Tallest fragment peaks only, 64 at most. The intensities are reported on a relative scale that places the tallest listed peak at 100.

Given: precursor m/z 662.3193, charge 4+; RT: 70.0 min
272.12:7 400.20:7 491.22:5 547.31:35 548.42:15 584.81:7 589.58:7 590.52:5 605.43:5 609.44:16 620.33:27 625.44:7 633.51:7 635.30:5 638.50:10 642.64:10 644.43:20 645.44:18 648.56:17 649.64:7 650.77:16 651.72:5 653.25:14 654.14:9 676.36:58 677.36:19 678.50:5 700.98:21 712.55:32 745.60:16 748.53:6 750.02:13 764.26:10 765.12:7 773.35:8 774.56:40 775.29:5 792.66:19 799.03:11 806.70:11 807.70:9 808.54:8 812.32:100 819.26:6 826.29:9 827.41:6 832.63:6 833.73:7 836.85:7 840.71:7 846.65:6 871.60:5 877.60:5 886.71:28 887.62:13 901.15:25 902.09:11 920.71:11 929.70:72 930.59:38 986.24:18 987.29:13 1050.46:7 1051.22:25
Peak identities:
- 272.12: y2 +PR
- 400.20: y3 +Q
- 547.31: y4 +F
- 676.36: y5 +E
- 653.25: y11++
- 774.56: y19+++
- 764.26: b12++
- 901.15: b15++ +SGE
- 929.70: b16++ +G
- 986.24: b17++ +I
- 1050.46: b18++ +E
- 644.43: y11-H2O++
- 799.03: b13-H2O++
- 548.42: y4 M+1
- 677.36: y5 M+1
Leading candidate: MPPIIKDYGYYWSGEGIEFQPR [strong]
Formula: C125H176N28O34S | Calculated monoisotopic mass: 2645.2624 Da | Intensity explained: 36% | Order not shown by the fragments: M1-P3, I4-Y11, S13-E15, P21-R22

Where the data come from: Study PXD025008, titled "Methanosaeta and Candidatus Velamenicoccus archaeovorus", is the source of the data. Conditions of this sample: run type: fraction series; organism: Methanosaeta and Candidatus Velamenicoccus archaeovorus (enrichment culture); material: cells; medium: methanogenic medium with limonene as carbon source; fraction: gel slice 10. Proteolysis was carried out with trypsin. Instrument and fragmentation method: LTQ Orbitrap Velos, CID. Fragment m/z values are accurate only to about 0.5.